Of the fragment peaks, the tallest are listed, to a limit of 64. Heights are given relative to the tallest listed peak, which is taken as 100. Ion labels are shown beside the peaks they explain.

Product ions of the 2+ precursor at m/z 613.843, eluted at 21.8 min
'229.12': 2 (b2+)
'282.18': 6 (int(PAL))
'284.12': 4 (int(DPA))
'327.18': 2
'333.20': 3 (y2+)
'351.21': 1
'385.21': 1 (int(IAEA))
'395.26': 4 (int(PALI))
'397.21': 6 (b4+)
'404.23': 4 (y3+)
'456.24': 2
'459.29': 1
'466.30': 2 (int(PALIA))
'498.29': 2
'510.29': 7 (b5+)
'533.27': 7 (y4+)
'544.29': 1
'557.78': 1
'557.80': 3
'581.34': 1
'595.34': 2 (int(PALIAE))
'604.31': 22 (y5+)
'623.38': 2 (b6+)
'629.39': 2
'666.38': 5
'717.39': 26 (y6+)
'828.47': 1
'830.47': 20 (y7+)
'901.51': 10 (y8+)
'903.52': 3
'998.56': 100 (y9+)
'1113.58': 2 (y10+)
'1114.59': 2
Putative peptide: IDPALIAEAWK (near certain, 99%)
Molecular formula: C58H91N13O16
Theoretical neutral mass: 1225.6707 Da
Bonds covered: 9 of 10
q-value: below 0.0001
Measured neutral mass: 1225.671 Da

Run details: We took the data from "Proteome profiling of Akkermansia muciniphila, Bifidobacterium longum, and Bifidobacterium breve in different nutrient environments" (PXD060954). organism=Akkermansia muciniphila ATCC BAA-835. Conditions of this sample: strain: ATCC BAA-835; treatment: monoculture; medium: BHI base medium; material: cell pellet; time: 24 h. Proteins were proteolysed with trypsin. The data come from timsTOF Pro.